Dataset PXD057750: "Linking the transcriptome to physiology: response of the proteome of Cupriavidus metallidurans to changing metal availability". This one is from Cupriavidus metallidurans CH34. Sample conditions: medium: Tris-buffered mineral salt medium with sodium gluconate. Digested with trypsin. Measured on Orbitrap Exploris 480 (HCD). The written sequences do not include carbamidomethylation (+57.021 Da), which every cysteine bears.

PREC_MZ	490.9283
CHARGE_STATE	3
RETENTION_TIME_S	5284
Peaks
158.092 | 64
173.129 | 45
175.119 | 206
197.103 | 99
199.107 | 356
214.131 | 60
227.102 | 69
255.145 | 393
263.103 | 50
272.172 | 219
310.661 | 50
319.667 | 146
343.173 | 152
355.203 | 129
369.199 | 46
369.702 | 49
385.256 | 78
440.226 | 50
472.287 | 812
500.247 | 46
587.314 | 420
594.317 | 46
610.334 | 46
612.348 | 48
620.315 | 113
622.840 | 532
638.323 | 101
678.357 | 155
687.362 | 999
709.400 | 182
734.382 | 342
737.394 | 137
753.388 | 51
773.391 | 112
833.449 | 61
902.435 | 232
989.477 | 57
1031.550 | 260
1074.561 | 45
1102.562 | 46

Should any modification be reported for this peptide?
None.

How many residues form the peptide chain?
The peptide has 13 residues.

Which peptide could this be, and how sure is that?
* PEGRPTVFDSLPR	0.99

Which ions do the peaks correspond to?
687.362 -> y12^2+ | 472.287 -> y4 | 622.840 -> y11^2+ | 587.314 -> y5 | 255.145 -> y2-17 | 199.107 -> a2 | 734.382 -> y6 | 1031.550 -> y9 | 272.172 -> y2 | 175.119 -> y1 | 709.400 -> a7 | 678.357 -> y12-18^2+ | 343.173 -> internal EGR | 319.667 -> b6^2+ | 737.394 -> b7 | 620.315 -> b6-18 | 638.323 -> b6 | 385.256 -> y3 | 227.102 -> b2 | 158.092 -> y1-17 | 833.449 -> y7 | 214.131 -> internal GR | 440.226 -> b4 | 263.103 -> internal FD | 310.661 -> b6-18^2+ | 500.247 -> b9^2+ | 369.199 -> b7^2+ | 610.334 -> a6

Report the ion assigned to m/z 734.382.
The annotation at m/z 734.382 is y6, which stands for the last 6 residues (FDSLPR), charge 1+.

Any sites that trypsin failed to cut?
No.

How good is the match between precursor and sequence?
Computed m/z 490.9282, giving +0.3 ppm error.